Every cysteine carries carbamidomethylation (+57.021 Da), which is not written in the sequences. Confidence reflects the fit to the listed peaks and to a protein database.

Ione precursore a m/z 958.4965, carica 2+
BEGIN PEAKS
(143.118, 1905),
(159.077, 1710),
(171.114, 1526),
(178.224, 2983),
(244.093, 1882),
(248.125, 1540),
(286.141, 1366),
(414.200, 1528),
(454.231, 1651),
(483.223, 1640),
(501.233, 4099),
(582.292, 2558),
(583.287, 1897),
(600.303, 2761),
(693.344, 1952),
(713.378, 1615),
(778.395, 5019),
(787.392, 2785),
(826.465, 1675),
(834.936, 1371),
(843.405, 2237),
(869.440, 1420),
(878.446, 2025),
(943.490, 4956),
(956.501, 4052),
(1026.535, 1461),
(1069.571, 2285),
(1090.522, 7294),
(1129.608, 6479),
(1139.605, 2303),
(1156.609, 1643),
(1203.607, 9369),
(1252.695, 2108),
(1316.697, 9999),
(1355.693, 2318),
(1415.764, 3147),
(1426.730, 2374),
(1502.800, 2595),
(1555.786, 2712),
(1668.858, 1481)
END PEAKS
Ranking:
  AVDQSVLLM[Oxidation]RPEAELSAA (0.99)
Modifications: oxidation on M9; Explained intensity: 83%; Backbone bonds with an ion: 14 of 17; Source protein: Alpha-2-macroglobulin (A2M, Q7SIH1); Position in protein: 599-616; Species: Bos taurus; Measured neutral mass: 1914.978 Da; Cleavage: one end was not made by the enzyme; Residues the ladder does not order: A1-V2, P11-E12
Explained peaks: 143.118 a(2), 159.077 internal SA, 171.114 b(2), 244.093 internal DQ, 248.125 y(3), 286.141 b(3), 414.200 b(4), 483.223 b(5)-H2O, 501.233 b(5), 582.292 b(6)-H2O, 600.303 b(6), 713.378 b(7), 778.395 b(14)²⁺, 787.392 y(8), 826.465 b(8), 834.936 b(15)²⁺, 869.440 b(16)-H2O²⁺, 878.446 b(16)²⁺, 943.490 y(9), 1090.522 y(10), 1129.608 b(10), 1139.605 y(11)-CH4SO, 1203.607 y(11), 1252.695 y(12)-CH4SO, 1316.697 y(12), 1355.693 b(12), 1415.764 y(13), 1426.730 b(13), 1502.800 y(14), 1555.786 b(14), 1668.858 b(15)

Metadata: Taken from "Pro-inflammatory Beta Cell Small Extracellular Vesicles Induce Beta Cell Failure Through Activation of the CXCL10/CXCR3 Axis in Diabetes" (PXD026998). Sample: Mus musculus. The study examines how small extracellular vesicles released by pancreatic beta cells exposed to pro-inflammatory cytokines affect beta-cell function and islet inflammation. Proteomics compared small EVs from cytokine-treated and untreated MIN6 mouse beta cells. Sample conditions: strain: MIN6; material: small extracellular vesicles from beta cells. Digested with trypsin. The fragmentation method was HCD, and the measurements were made on Orbitrap Fusion Lumos.